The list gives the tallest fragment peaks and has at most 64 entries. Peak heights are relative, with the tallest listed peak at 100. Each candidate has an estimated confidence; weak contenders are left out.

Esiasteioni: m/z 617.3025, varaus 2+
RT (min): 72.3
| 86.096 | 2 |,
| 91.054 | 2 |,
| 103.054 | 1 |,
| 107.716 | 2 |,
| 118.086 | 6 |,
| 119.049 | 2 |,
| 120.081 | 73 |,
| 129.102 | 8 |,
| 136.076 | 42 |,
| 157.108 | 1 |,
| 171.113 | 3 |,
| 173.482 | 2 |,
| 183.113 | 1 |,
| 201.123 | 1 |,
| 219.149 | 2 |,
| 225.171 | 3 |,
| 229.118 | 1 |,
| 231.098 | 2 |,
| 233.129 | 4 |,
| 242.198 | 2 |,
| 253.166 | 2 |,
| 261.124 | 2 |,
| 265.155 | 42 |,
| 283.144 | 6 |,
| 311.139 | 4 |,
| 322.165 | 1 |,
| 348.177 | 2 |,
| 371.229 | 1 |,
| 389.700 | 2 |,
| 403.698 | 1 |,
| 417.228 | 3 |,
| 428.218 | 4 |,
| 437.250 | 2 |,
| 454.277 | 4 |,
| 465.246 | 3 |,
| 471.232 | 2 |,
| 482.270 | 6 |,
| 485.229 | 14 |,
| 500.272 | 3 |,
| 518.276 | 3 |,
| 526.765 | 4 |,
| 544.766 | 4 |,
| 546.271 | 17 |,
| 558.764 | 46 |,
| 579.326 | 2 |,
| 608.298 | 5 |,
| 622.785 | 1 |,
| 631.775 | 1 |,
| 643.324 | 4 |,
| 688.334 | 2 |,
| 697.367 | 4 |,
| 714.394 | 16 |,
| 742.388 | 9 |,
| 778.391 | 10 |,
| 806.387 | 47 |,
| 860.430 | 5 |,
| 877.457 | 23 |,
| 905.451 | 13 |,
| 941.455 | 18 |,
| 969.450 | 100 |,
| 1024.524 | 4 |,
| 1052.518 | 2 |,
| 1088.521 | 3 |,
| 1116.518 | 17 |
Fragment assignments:
86.096,L/I immonium
118.086,y(1)
120.081,F immonium
136.076,Y immonium
233.129,int(PY-CO)
242.198,a(2)
253.166,b(2)-NH3
261.124,int(PY)
265.155,y(2)
283.144,int(YF-CO)
311.139,int(YF)
322.165,b(5)^2
403.698,b(6)^2
417.228,b(3)
428.218,y(3)
482.270,b(4)-CH4SO
485.229,b(7)^2
518.276,a(4)
546.271,b(4)
558.764,b(8)^2
579.326,b(5)-CH4SO
608.298,prec-H2O^2
643.324,b(5)
688.334,y(5)
742.388,b(6)-CH4SO
778.391,a(6)
806.387,b(6)
905.451,b(7)-CH4SO
941.455,a(7)
969.450,b(7)
1052.518,b(8)-CH4SO
1088.521,a(8)
1116.518,b(8)
Match: RLM(ox)EPYYFV
Confidence: 0.99
Other possibilities: -
Calculated monoisotopic mass: 1232.5900 Da; Precursor mass error: +0.4 ppm; Organism: Homo sapiens

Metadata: The analysed material came from Homo sapiens. Conditions of this sample: run type: fraction series; strain: SK-N-MC expressing HLA-A*02:01; material: cells; health: Ewing sarcoma; treatment: interferon gamma; dose: 100 IU/mL; time: 24 h; extract: HLA class I peptides (bb7.2 immunoprecipitation); fraction: 10. Enzyme field: none; sample not digested. The mass spectrometer used was Orbitrap Fusion, with HCD as the fragmentation method.